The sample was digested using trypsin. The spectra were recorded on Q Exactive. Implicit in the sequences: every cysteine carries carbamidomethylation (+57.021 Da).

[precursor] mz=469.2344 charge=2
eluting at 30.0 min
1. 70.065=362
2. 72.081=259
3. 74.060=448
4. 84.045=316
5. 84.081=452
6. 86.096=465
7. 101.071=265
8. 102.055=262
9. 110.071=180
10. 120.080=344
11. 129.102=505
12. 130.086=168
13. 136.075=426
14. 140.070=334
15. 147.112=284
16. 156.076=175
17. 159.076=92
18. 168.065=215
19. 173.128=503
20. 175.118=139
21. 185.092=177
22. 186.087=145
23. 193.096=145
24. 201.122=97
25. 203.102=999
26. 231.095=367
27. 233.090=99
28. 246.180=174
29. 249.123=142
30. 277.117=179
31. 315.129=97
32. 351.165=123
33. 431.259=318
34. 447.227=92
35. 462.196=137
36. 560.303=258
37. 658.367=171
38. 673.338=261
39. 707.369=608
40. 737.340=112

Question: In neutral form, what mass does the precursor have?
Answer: Subtract 1.00728 from the m/z and multiply the result by 2: 936.454 Da.

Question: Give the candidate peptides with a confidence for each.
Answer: TEFEGQVK, probability 0.98

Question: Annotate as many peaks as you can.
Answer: V immonium (72.08) | a1+ (74.06) | E-H2O immonium (84.05) | K-NH3 immonium (84.08) | Q immonium (101.07) | E immonium (102.06) | F immonium (120.08) | y1-H2O+ (129.10) | y1-NH3+ (130.09) | y1+ (147.11) | a2+ (203.10) | b2+ (231.10) | y2+ (246.18) | int. EGQ (315.13) | y4+ (431.26) | int. FEGQ (462.20) | y5+ (560.30) | y6+ (707.37)

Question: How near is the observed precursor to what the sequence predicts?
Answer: Error in ppm: -1.1 (calculated m/z 469.2349).